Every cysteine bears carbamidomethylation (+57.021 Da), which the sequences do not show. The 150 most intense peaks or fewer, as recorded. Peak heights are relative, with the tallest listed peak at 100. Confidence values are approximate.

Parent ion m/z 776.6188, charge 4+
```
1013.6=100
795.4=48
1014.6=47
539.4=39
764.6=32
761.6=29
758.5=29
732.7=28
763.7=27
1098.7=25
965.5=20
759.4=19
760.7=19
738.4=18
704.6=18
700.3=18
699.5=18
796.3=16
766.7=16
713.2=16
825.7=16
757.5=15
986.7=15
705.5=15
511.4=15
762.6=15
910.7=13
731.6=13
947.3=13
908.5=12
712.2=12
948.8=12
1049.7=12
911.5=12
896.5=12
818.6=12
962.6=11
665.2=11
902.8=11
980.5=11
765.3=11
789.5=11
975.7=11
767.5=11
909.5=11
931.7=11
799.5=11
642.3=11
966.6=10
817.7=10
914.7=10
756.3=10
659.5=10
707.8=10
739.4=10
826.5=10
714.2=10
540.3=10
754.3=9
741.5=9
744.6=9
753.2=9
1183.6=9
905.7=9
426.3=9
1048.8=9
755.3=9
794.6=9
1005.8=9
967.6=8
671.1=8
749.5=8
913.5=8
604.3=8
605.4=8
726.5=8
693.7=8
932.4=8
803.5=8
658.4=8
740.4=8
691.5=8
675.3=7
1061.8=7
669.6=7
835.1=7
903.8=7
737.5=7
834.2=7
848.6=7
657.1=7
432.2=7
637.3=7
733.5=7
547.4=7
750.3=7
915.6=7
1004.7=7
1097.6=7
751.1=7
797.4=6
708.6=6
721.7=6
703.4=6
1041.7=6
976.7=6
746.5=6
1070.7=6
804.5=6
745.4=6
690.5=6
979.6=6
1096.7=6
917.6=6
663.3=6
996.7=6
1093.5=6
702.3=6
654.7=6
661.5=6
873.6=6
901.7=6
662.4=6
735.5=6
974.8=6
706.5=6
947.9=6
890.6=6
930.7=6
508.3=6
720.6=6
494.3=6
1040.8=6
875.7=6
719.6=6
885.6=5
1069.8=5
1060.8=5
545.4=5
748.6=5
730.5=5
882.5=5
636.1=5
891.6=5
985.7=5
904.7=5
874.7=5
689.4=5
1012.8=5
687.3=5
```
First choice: FDHHSIVGDNW[Trp->Kynurenin]SPSLNLSQGLGDDFTLK
Conf.: favoured
Interpreted peaks:
795.4,y7
1098.7,b20^2
965.5,y9
738.4,y6
796.3,y7+i
908.5,y8
962.6,b17^2
966.6,y9+i
739.4,y6+i
1183.6,b22^2
1048.8,y19^2
737.5,b6
1093.5,y10
508.3,y4

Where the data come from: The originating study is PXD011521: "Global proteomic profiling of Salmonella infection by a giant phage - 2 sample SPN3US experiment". The protease used was trypsin. Mass spectrometer used: LTQ Orbitrap Velos. Fragment tolerance: 0.5 m/z.